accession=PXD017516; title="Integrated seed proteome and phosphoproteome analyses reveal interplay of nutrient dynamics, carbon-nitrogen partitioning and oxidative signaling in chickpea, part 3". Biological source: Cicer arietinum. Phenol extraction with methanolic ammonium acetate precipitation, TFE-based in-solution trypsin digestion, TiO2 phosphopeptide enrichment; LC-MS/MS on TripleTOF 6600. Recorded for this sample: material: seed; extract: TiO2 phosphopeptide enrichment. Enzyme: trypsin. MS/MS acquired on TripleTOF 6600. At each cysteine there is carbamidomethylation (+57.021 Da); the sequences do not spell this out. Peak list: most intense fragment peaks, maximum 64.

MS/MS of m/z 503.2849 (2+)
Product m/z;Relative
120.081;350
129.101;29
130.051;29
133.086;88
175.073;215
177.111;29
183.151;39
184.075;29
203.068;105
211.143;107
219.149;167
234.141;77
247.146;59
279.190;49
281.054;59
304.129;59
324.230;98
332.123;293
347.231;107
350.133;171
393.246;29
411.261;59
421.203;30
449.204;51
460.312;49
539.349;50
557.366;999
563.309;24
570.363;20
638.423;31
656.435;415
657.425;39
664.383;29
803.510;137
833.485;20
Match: DSFVPLLSK
Posterior probability: 0.99
Modified residues: none
Formula: C47H76N10O14
Precursor error: +1.0 ppm
Intensity explained: 89%
Backbone bonds with an ion: 6 of 8
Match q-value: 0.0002
Source protein: Acetylornithine deacetylase (LOC101505292, A0A1S2YY53)
Organism: Cicer arietinum
Order not shown by the fragments: D1-S2, S8-K9
Fragment annotation: 557.366 y5, 656.435 y6, 120.081 imm(F), 332.123 b3-H2O, 175.073 a2, 350.133 b3, 219.149 internal FV-CO, 803.510 y7, 211.143 internal PL, 347.231 y3, 203.068 b2, 324.230 internal PLL, 234.141 y2, 247.146 internal FV, 411.261 internal PLLS, 449.204 b4, 539.349 y5-H2O, 279.190 y5^2+, 460.312 y4, 183.151 internal PL-CO, 638.423 y6-H2O, 129.101 y1-H2O, 393.246 y7-H2O^2+